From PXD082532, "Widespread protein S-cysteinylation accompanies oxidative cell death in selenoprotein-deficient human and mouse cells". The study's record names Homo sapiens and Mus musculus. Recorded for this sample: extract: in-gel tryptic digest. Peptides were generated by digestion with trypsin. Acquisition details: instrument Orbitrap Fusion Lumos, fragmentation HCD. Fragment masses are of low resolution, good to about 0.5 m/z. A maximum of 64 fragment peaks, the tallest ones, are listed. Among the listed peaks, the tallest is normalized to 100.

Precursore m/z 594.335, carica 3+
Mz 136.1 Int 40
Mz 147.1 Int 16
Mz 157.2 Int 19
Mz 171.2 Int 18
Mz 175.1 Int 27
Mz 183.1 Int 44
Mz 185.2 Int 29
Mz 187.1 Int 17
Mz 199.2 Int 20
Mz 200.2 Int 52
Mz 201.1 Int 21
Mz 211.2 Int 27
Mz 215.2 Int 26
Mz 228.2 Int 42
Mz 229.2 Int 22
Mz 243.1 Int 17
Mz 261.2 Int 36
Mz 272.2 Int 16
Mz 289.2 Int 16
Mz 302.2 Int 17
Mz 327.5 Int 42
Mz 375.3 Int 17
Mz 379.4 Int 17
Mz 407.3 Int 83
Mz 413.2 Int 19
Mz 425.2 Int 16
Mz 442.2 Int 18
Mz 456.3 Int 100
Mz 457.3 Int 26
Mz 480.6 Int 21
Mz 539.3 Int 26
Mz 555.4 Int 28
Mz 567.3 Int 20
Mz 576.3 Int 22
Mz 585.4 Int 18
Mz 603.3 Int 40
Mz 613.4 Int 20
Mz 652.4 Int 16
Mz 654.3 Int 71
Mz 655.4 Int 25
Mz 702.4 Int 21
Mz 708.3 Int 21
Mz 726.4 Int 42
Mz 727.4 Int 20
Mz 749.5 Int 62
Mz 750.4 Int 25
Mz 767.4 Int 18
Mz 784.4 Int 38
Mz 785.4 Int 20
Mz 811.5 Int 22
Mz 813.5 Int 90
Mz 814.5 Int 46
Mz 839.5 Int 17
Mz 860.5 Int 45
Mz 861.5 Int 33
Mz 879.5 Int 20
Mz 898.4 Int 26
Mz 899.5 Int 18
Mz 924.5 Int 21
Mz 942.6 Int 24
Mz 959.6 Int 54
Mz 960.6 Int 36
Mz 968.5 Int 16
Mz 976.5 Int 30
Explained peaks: {"y1 +R": 175.1, "y4 +PAI": 456.3, "y5 +M[Oxidation]": 603.3, "y5^2": 302.2, "y7^2 +PL": 407.3, "y8 +E": 942.6, "y13^2": 749.5, "b3 +[Acetyl]-LKE": 413.2, "b5 +AE": 613.4, "b6 +L": 726.4, "b7 +L": 839.5, "b8 +E": 968.5, "y8-H2O": 924.5, "y7 or y14^2": 813.5, "y4 13C": 457.3, "b6 13C": 727.4}
Best candidate: [Acetyl]-LKEAELLEPLM[Oxidation]PAIR
ID confidence: 75%
Other candidates: something else 25%
Measured neutral mass: 1779.983 Da